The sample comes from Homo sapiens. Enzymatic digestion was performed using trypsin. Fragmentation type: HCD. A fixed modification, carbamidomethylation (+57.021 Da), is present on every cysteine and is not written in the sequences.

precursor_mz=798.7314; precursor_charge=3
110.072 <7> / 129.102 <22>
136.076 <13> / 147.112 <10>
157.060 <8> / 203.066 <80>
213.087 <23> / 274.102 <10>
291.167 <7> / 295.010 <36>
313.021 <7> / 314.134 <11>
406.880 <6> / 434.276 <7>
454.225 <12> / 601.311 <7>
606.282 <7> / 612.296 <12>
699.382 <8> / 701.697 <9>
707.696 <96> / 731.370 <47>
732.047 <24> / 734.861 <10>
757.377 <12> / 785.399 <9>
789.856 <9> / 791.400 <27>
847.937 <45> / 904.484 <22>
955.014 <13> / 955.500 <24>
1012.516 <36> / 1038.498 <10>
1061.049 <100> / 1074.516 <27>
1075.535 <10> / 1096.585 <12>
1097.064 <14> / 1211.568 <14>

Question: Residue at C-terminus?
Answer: Lysine, i.e. K.

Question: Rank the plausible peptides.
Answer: SDAPDTLLLEKHADYIASYGSK
Certainty: very strong
Lower-ranked matches: -

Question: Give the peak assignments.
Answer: 1061.049 -> y19++ | 707.696 -> y19+++ | 203.066 -> b2 | 847.937 -> y15++ | 1012.516 -> y18++ | 1074.516 -> y10 | 791.400 -> y14++ | 213.087 -> internal-PD | 129.102 -> y1-H2O | 904.484 -> y16++ | 1211.568 -> y11 | 955.014 -> y17++ | 136.076 -> Imm-Y | 454.225 -> y4 | 612.296 -> y6 | 1096.585 -> y20++ | 314.134 -> internal-PDT | 734.861 -> y13++ | 147.112 -> y1 | 274.102 -> b3 | 606.282 -> y11++ | 110.072 -> Imm-H | 291.167 -> y3